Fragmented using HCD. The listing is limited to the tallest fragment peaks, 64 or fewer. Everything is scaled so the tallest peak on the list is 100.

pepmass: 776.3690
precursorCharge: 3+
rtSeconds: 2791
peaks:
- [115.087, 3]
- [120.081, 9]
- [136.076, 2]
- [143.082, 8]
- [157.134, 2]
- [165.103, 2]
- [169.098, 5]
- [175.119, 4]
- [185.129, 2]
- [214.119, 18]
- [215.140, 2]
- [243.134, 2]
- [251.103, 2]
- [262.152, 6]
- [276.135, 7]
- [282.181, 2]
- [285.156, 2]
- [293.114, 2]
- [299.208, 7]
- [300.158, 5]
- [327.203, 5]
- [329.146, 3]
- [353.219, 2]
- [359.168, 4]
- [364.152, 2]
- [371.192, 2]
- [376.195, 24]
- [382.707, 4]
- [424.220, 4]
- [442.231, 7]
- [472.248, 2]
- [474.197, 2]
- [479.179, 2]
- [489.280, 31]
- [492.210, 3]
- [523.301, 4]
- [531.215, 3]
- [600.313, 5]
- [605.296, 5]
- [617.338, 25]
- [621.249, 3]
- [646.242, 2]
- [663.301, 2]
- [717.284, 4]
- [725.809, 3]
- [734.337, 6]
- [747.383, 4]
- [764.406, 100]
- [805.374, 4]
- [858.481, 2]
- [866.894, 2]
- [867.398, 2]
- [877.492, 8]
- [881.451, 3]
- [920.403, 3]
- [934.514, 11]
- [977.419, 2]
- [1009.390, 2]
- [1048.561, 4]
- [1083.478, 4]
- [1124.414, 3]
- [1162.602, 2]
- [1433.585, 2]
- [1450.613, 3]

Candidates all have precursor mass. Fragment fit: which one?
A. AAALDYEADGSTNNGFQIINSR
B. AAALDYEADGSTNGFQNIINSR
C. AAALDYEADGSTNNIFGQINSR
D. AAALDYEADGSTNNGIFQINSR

D fits best.

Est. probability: 99%
Peak assignments: 764.406 [y6], 489.280 [y4], 617.338 [y5], 376.195 [y3], 214.119 [b3], 934.514 [y8], 120.081 [immonium F], 143.082 [b2], 877.492 [y7], 276.135 [internal FQ], 299.208 [a4], 442.231 [b5], 262.152 [y2], 734.337 [b7], 300.158 [internal ALD], 327.203 [b4], 600.313 [y5-NH3], 605.296 [b6], 747.383 [y6-NH3], 1048.561 [y9], 382.707 [y6++], 805.374 [b8], 359.168 [y3-NH3], 424.220 [b5-H2O], 175.119 [y1], 115.087 [a2], 920.403 [b9], 1450.613 [b15], 371.192 [internal AALD], 136.076 [immonium Y], 157.134 [internal AL-CO], 479.179 [internal DYEA], 1162.602 [y10], 185.129 [internal AL], 285.156 [internal NGI], 472.248 [y4-NH3], 293.114 [internal YE], 977.419 [b10], 1433.585 [b15-NH3], 364.152 [internal YEA]